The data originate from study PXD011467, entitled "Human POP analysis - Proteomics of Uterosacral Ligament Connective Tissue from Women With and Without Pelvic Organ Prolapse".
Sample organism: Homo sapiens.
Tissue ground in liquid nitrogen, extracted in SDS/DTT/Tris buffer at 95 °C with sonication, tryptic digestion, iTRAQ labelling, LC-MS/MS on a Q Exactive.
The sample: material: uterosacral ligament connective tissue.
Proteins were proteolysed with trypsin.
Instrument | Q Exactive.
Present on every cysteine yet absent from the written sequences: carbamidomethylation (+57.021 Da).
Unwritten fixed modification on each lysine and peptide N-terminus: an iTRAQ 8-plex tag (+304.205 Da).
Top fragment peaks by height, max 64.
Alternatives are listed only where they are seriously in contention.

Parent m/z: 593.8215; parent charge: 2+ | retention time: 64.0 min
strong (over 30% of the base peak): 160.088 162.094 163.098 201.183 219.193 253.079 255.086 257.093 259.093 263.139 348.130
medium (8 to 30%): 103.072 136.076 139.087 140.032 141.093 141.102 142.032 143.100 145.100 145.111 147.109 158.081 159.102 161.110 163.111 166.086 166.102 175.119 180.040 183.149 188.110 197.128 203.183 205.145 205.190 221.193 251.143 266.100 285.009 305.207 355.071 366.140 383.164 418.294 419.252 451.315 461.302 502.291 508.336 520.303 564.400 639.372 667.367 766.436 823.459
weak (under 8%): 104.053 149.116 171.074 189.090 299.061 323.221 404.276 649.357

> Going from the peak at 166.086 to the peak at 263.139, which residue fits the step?
The step is 97.053; proline (P) has residue mass 97.053 and matches it.

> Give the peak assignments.
166.086 is y1 +F; 263.139 is y2 +P; 419.252 is b1 +N; 520.303 is b2 +T; 667.367 is b3 +F; 766.436 is b4 +V; 823.459 is b5 +G; 502.291 is b2-H2O; 649.357 is b3-H2O; 639.372 is a3

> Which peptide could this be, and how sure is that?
{"NTFVGTPF": 0.99}

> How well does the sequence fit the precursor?
By calculation the m/z is 593.8241, which means an error of -4.4 ppm.